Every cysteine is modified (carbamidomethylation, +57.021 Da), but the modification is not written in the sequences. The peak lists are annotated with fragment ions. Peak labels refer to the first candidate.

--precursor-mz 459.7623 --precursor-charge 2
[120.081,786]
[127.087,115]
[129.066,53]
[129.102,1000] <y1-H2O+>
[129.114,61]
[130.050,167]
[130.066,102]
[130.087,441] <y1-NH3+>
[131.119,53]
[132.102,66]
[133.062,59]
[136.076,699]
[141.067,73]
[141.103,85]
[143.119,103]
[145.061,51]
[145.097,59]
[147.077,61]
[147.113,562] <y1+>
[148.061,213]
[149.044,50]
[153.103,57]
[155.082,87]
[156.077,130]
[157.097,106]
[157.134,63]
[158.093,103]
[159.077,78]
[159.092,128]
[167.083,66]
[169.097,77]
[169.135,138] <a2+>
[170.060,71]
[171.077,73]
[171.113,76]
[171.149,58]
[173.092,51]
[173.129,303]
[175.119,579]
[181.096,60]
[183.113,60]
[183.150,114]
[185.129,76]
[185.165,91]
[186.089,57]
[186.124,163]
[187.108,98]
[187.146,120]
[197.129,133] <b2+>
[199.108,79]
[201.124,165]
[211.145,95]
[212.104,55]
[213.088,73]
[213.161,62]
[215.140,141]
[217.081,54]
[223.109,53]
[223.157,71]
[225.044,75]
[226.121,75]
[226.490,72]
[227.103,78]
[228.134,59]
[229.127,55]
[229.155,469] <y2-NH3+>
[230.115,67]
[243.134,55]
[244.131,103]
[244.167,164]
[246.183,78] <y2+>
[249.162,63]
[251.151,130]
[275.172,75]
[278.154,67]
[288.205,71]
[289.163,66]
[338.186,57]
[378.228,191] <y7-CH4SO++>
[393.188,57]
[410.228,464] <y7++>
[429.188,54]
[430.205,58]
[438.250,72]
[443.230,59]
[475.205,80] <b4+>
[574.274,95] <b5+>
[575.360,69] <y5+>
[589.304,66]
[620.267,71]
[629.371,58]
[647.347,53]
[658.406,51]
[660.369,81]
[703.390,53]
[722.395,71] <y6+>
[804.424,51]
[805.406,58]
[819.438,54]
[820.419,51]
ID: VPM(+15.99)MVVVK
Probability correct: 0.90
Other candidates: VPMM(+15.99)VVVK (prob. 0.05)
PTMs: oxidation on M3 | Calculated mass: 917.5078 Da | Precursor error: +2.4 ppm | Explained intensity: 30% | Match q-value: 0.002

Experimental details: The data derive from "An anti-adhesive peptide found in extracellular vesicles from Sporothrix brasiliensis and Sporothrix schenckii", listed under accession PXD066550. The origin of the sample is Sporothrix sp. Extracellular vesicles were isolated from two sporotrichosis agents, Sporothrix brasiliensis and Sporothrix schenckii, grown on solid medium, and their protein cargo was characterised by label-free proteomics to find shared and species-specific components. Three biological replicates per species were run, mostly in technical duplicate. For digestion, trypsin was used. The instrument was Orbitrap Exploris 480, and the fragmentation method was HCD.